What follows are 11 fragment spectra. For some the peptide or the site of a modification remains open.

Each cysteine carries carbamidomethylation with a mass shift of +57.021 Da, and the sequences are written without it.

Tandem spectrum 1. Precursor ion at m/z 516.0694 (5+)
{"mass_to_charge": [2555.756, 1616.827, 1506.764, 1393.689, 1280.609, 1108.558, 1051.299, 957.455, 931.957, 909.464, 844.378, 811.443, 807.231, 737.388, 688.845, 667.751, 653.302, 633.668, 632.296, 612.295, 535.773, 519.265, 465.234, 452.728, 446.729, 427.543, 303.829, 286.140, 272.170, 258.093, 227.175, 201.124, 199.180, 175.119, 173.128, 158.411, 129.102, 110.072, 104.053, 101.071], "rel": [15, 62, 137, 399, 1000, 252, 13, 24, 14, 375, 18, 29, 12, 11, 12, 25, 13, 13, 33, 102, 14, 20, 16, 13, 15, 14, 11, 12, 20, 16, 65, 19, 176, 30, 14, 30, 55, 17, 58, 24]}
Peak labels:
- 101.071: immonium Q
- 104.053: immonium M
- 110.072: immonium H
- 175.119: y1
- 199.180: a2
- 227.175: b2
- 286.140: internal-LGD
- 303.829: y8^3
- 427.543: y12^3
- 465.234: y13^3
- 519.265: y9^2
- 535.773: b9^2
- 612.295: y11^2
- 632.296: y12-NH3^2
- 811.443: b7
- 909.464: y8
- 931.957: y17-NH3^2
- 1108.558: y10
- 1280.609: y12
- 1393.689: y13
- 1506.764: y14
- 1616.827: y15-H2O
Peptide candidates:
- ILNKPMNMQLLGDAQPHTGGERR 90%
Modified residues: none

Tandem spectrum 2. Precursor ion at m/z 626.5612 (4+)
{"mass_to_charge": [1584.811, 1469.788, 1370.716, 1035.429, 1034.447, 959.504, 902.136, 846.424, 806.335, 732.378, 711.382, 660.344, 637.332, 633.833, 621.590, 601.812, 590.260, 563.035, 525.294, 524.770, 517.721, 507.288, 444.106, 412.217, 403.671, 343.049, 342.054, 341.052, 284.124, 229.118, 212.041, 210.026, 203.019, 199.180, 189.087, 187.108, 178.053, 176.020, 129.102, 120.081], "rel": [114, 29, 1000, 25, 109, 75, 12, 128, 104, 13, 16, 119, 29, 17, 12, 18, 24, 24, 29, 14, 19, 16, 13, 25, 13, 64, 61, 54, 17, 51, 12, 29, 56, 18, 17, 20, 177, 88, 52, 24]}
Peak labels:
- 189.087: a2
- 229.118: internal-ID
- 284.124: internal-PAD
- 403.671: b8^2
- 412.217: internal-PADK
- 517.721: b10^2
- 601.812: y10^2
- 637.332: y11^2
- 660.344: y6
- 711.382: internal-PADKLW
- 806.335: b8
- 846.424: y7
- 959.504: y8
- 1034.447: b10
- 1370.716: y12
- 1469.788: y13
- 1584.811: y14
Peptide candidates:
- SEKDSMGAIDVPADKLWGAQTQR 90%
Modified residues: none

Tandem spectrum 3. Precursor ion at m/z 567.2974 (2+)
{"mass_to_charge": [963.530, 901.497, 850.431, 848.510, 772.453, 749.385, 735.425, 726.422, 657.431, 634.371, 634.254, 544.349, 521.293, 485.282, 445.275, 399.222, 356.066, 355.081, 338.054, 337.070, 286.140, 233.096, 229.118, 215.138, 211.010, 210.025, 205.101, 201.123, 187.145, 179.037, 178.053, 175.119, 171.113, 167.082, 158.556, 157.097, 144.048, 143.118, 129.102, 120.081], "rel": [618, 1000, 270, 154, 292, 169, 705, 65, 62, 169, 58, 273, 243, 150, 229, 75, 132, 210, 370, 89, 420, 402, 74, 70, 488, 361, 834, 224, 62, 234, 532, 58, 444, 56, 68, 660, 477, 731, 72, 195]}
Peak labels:
- 129.102: y1-H2O
- 205.101: a2
- 233.096: b2
- 399.222: internal-DIVA
- 445.275: y4
- 544.349: y5
- 657.431: y6
- 772.453: y7
- 901.497: y8
Peptide candidates:
- TMEDIVAQVK 99%
Modified residues: none

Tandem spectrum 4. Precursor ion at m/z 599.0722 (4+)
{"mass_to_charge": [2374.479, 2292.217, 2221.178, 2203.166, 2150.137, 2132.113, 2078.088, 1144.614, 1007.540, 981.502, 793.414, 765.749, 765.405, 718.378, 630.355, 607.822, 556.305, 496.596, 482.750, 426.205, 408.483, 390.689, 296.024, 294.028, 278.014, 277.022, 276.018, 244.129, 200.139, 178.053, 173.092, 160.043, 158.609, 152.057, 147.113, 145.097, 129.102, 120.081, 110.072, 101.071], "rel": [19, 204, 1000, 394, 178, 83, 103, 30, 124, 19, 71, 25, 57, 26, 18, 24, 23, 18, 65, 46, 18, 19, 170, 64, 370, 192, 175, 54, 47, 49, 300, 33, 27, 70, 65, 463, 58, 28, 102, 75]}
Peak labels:
- 101.071: immonium Q
- 110.072: immonium H
- 129.102: y1-H2O
- 145.097: a2
- 147.113: y1
- 173.092: b2
- 244.129: b3
- 496.596: b15^3
- 630.355: y5
- 793.414: y6
- 1007.540: y8
- 1144.614: y9
- 2132.113: y19-H2O
- 2150.137: y19
- 2203.166: y20-H2O
- 2221.178: y20
- 2292.217: y21
Peptide candidates:
- TAAAADRTGHALLHTLYQQNLK 90%
Modified residues: none

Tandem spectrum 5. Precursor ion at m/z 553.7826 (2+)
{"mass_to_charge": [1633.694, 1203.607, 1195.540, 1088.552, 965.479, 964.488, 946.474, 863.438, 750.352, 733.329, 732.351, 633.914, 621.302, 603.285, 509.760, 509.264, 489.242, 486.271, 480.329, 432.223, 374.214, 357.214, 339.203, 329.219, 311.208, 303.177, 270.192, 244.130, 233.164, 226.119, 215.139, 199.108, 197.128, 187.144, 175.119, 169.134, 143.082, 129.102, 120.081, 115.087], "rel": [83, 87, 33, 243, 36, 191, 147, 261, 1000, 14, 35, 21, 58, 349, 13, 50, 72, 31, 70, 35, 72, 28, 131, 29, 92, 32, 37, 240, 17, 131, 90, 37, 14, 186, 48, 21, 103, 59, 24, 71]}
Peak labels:
- 115.087: a2
- 120.081: immonium F
- 143.082: b2
- 175.119: y1
- 187.144: internal-TL-CO
- 197.128: internal-TL-H2O
- 215.139: internal-TL
- 226.119: b3-H2O
- 244.130: b3
- 303.177: y2
- 329.219: a4
- 339.203: b4-H2O
- 357.214: b4
- 374.214: y3
- 432.223: y7^2
- 486.271: b5-H2O
- 489.242: y4
- 509.264: y9-H2O^2
- 603.285: y5
- 733.329: y6-NH3
- 750.352: y6
- 863.438: y7
- 946.474: y8-H2O
- 964.488: y8
Peptide candidates:
- AATLFNDAQR 99%
Modified residues: none

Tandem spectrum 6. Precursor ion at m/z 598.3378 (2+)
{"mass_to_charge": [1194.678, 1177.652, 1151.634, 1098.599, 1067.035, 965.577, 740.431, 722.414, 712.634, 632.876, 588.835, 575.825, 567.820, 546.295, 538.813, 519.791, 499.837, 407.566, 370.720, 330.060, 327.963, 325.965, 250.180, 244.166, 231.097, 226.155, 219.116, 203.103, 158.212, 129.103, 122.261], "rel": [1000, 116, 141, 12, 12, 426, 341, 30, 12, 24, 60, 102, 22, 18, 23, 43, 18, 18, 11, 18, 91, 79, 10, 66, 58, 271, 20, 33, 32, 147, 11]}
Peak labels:
- 129.103: y1-H2O
- 203.103: a2
- 226.155: y2-H2O
- 231.097: b2
- 244.166: y2
- 370.720: y7^2
- 538.813: y10-H2O^2
- 722.414: y7-H2O
- 740.431: y7
- 965.577: y9
Peptide candidates:
- TEPKPVAQTPK 90%
Modified residues: none

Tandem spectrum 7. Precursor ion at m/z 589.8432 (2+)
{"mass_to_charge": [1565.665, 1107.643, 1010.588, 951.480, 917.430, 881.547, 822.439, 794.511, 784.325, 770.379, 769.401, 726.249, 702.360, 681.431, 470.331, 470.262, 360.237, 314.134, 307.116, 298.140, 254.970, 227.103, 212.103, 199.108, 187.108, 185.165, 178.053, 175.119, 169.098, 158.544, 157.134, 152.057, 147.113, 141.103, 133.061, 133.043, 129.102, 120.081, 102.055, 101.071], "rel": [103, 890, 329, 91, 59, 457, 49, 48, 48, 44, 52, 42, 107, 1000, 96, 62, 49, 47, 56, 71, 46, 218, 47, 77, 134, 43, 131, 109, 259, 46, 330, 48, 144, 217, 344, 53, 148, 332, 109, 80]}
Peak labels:
- 102.055: immonium E
- 129.102: y1-H2O
- 141.103: a2
- 147.113: y1
- 169.098: b2
- 199.108: internal-PE-CO
- 212.103: internal-PN
- 227.103: internal-PE
- 298.140: b3
- 314.134: internal-PES
- 470.331: y4
- 681.431: y6
- 794.511: y7
- 881.547: y8
- 1010.588: y9
- 1107.643: y10
Peptide candidates:
- APESLPNPLLK 99%
Modified residues: none

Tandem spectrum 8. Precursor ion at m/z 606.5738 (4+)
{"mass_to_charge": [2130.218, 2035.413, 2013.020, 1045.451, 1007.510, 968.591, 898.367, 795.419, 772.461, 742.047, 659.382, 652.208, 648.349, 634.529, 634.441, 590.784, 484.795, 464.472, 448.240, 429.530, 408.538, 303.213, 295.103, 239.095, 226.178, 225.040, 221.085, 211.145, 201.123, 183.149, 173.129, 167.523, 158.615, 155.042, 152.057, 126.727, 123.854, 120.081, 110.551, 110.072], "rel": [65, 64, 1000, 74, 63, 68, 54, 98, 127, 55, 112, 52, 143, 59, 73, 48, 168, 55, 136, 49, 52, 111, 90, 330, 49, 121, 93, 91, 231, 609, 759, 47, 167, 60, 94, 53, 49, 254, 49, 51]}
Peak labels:
- 110.072: immonium H
- 120.081: immonium F
- 173.129: a2
- 183.149: internal-LP-CO
- 201.123: b2
- 211.145: internal-LP
- 303.213: y2
- 484.795: y8^2
- 659.382: y5
- 772.461: y6
- 968.591: y8
- 2013.020: y17
Peptide candidates:
- SLPIPNHYGVDDFPVIIQDKR 90%
Modified residues: none

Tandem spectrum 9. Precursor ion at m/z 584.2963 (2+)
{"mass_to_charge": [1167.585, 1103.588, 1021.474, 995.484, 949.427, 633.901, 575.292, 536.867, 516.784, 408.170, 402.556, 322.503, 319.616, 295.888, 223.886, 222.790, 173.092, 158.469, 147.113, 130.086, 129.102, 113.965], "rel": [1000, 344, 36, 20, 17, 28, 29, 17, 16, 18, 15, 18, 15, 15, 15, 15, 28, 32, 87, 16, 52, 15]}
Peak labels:
- 129.102: y1-H2O
- 130.086: y1-NH3
- 147.113: y1
- 173.092: b2
- 575.292: precursor-H2O^2
- 995.484: y8
- 1021.474: b9
- 1167.585: precursor
Peptide candidates:
- ATVSM[Oxidation]RDMLK 45%
- ATVSMRDM[Oxidation]LK 15%

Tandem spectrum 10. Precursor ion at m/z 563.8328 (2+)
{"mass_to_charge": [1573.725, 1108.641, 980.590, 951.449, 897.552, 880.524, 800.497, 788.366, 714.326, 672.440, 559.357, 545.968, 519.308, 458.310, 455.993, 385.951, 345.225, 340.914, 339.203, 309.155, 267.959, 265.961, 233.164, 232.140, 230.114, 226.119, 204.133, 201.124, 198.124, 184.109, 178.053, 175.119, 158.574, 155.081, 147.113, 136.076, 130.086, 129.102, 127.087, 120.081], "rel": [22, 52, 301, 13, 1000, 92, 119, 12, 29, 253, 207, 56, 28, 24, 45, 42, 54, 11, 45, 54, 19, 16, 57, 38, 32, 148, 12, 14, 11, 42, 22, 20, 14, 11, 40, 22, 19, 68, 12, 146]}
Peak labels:
- 175.119: y1
- 198.124: internal-PQ-CO
- 226.119: internal-PQ
- 230.114: b3
- 232.140: y2
- 309.155: b4-H2O
- 339.203: internal-PQI
- 345.225: y3
- 458.310: y4
- 519.308: y10-H2O^2
- 559.357: y5
- 672.440: y6
- 800.497: y7
- 880.524: y8-NH3
- 897.552: y8
- 980.590: y9-H2O
Peptide candidates:
- AGTPQITILGR 99%
Modified residues: none

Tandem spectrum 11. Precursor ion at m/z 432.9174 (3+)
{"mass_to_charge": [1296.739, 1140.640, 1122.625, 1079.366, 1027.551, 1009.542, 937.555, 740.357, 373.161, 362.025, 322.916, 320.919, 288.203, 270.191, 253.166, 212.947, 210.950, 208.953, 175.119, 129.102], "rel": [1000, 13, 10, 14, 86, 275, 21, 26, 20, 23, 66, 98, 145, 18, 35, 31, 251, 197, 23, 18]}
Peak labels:
- 175.119: y1
- 253.166: b2-NH3
- 270.191: b2
- 288.203: y2
- 740.357: internal-PLERED
- 1009.542: b8
- 1027.551: y8
- 1122.625: b9
- 1296.739: precursor
Peptide candidates:
- LRPLEREDLR 90%
Modified residues: none

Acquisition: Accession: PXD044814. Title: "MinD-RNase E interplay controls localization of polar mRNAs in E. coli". The sample analysed here came from Escherichia coli. Protease: trypsin. Which instrument? Q Exactive Plus. Note that fragments of known charge are reported as if singly charged.